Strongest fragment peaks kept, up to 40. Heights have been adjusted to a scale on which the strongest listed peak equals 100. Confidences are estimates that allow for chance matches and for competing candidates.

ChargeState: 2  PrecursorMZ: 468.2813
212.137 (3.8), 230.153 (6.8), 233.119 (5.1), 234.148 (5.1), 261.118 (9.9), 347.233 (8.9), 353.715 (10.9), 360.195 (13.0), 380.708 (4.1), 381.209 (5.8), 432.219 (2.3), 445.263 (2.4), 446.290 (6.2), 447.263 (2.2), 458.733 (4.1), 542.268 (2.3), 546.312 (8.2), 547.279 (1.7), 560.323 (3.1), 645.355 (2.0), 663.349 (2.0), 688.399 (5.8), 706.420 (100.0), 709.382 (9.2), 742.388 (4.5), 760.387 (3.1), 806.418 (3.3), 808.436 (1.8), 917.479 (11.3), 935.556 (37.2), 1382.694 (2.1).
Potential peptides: {"TKPYVLSK": 0.95}
Mods: none
Chemical formula: C44H74N10O12
Explained intensity: 52%
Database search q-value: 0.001
Order not fixed by the main ion series: T1-K2, P3-V5, S7-K8
Peak identities:
212.137 (3.8) = n/a, 230.153 (6.8) = b2, 233.119 (5.1) = n/a, 234.148 (5.1) = y2, 261.118 (9.9) = n/a, 347.233 (8.9) = y3, 353.715 (10.9) = y6++, 360.195 (13.0) = internal-PYV, 380.708 (4.1) = n/a, 381.209 (5.8) = n/a, 432.219 (2.3) = n/a, 445.263 (2.4) = n/a, 446.290 (6.2) = n/a, 447.263 (2.2) = n/a, 458.733 (4.1) = n/a, 542.268 (2.3) = n/a, 546.312 (8.2) = n/a, 547.279 (1.7) = n/a, 560.323 (3.1) = n/a, 645.355 (2.0) = n/a, 663.349 (2.0) = n/a, 688.399 (5.8) = y6-H2O, 706.420 (100.0) = y6, 709.382 (9.2) = n/a, 742.388 (4.5) = n/a, 760.387 (3.1) = n/a, 806.418 (3.3) = n/a, 808.436 (1.8) = n/a, 917.479 (11.3) = n/a, 935.556 (37.2) = n/a, 1382.694 (2.1) = n/a.

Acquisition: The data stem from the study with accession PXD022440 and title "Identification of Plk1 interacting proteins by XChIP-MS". Sampled organism(s): Xenopus laevis. Sample details: material: chromatin immunoprecipitate from sperm nuclei replicated in egg extract; extract: formaldehyde cross-linked chromatin immunoprecipitation, in-gel tryptic digest. Enzyme: trypsin. Spectrometer: TripleTOF 4600.